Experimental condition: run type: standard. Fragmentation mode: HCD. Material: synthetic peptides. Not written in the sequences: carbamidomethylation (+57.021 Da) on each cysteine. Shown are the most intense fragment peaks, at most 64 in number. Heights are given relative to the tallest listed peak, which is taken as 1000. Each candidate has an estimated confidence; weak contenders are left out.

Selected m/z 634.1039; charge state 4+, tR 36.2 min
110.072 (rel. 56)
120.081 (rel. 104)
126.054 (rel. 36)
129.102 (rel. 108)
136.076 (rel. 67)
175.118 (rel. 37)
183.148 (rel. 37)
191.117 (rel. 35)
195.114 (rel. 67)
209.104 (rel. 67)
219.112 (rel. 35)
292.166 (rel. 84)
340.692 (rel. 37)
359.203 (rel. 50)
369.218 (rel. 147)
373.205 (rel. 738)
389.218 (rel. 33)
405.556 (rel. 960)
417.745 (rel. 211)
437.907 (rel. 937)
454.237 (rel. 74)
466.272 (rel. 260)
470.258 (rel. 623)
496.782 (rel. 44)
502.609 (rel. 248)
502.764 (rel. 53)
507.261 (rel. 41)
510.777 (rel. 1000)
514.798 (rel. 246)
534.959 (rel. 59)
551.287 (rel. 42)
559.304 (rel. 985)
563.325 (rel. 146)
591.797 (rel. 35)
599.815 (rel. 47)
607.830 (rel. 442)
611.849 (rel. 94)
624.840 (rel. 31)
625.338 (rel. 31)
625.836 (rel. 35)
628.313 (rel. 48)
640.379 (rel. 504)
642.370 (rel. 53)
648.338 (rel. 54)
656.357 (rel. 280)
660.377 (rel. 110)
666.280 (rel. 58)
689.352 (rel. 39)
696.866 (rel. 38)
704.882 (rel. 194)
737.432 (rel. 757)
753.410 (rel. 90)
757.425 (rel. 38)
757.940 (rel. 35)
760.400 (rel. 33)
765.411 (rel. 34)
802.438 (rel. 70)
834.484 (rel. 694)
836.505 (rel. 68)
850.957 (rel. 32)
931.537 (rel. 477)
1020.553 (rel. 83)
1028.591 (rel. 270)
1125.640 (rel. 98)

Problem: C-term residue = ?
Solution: It is arginine (R).

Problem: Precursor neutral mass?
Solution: 2532.386 Da, from (m/z − 1.00728) × 4.

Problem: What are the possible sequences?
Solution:
1. AHEEAQKLLPPPPPPPPPPALPSR	almost certain

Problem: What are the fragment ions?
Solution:
* 175.118 = y1
* 359.203 = y3
* 640.379 = y6
* 737.432 = y7
* 369.218 = y7++
* 834.484 = y8
* 417.745 = y8++
* 931.537 = y9
* 466.272 = y9++
* 1028.591 = y10
* 514.798 = y10++
* 1125.640 = y11
* 563.325 = y11++
* 611.849 = y12++
* 660.377 = y13++
* 757.425 = y15++
* 209.104 = b2
* 666.280 = b6
* 454.237 = b8++
* 1020.553 = b9
* 510.777 = b9++
* 559.304 = b10++
* 373.205 = b10+++
* 607.830 = b11++
* 405.556 = b11+++
* 656.357 = b12++
* 437.907 = b12+++
* 704.882 = b13++
* 470.258 = b13+++
* 753.410 = b14++
* 502.609 = b14+++
* 534.959 = b15+++
* 195.114 = PP internal
* 292.166 = PPP internal
* 389.218 = PPPP internal
* 110.072 = immonium H

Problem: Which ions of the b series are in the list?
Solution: b2, b6, b8, b9, b10, b11, b12, b13, b14 and b15.

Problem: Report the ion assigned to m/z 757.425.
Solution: Ion y15++ is the peak at m/z 757.425: the last 15 residues (PPPPPPPPPPALPSR), charge 2+.

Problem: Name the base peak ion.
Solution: For m/z 510.777, the assignment is b9++: the first 9 residues (AHEEAQKLL), charge 2+.